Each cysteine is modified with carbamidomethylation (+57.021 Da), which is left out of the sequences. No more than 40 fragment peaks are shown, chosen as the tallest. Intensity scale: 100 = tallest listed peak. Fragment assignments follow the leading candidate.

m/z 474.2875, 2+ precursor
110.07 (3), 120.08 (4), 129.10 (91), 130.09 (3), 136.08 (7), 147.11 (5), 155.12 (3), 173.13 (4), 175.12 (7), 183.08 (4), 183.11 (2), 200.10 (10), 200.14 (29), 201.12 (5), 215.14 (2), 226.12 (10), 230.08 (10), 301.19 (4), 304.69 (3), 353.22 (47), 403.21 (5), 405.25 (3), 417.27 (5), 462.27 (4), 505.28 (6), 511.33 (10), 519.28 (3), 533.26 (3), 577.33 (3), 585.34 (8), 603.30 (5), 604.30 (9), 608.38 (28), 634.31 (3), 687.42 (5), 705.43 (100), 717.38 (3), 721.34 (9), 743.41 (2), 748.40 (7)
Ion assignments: 147.11 -> y1 +K, 301.19 -> y3 +GP, 511.33 -> y5 +PI, 608.38 -> y6 +P, 304.69 -> y6²⁺, 705.43 -> y7 +P, 353.22 -> y7²⁺, 417.27 -> y8²⁺ +K, 129.10 -> y1-H2O, 130.09 -> y1-NH3, 226.12 -> b2-NH3, 405.25 -> int. PPPI, 462.27 -> int. PPPIG
Sequence: (+43.01)-AKPPPIGPK (leaning); else AK(+43.01)PPPIGPK (doubtful)
The peaks do not settle the modification site.
Observed mass: 946.560 Da

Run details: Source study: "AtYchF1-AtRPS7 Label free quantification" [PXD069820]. Biological source: Arabidopsis thaliana. Experimental condition: material: whole seedlings; time: 11 days old. The digest was prepared with trypsin. Which instrument and fragmentation? Orbitrap Fusion Lumos and HCD.